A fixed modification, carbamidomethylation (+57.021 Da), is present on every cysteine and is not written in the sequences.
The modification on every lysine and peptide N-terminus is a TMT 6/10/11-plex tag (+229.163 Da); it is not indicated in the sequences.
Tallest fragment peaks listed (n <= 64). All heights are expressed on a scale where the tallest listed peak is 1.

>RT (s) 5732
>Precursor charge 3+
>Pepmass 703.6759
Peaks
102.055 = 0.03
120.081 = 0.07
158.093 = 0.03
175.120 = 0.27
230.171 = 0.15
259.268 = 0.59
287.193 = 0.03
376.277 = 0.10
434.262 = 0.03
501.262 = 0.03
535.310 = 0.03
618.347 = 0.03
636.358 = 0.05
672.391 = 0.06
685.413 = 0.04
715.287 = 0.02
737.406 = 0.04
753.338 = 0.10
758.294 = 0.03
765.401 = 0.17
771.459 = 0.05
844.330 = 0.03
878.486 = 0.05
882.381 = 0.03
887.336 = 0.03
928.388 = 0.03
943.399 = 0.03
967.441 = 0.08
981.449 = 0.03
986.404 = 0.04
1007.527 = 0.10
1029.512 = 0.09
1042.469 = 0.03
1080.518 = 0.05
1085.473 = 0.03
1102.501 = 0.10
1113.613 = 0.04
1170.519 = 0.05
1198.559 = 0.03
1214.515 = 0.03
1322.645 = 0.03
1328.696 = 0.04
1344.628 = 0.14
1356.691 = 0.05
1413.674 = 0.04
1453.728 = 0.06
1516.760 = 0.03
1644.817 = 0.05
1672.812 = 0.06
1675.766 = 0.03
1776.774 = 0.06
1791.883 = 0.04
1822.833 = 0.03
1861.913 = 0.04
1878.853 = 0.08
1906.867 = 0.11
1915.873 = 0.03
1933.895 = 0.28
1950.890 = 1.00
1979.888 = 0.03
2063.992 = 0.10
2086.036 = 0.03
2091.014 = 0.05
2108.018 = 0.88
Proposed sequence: GFTTELEVVEGMQFDR with a sodium ion in place of a proton (+21.982 Da) (unlocalised)
Match probability: 90%
Other possibilities: none in contention
Annotation: imm. E at 102.055, imm. F at 120.081, y1-NH3 at 158.093, y1 at 175.120, intact tag at 230.171, b1 at 287.193, b2 at 434.262, b3 at 535.310, b4-H2O at 618.347, b4 at 636.358, a5 at 737.406, y6 at 753.338, b5 at 765.401, b6 at 878.486, y7 at 882.381, y8 at 981.449, b7 at 1029.512, y9 at 1080.518, y10-NH3 at 1214.515, a10 at 1328.696, y11 at 1344.628, b10 at 1356.691, a13 at 1644.817, b13 at 1672.812, y14 at 1675.766, y15 at 1822.833

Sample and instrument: The origin of the sample is Bacillus subtilis PY79. The proteins had been digested by trypsin. Instrument of acquisition: Orbitrap Fusion.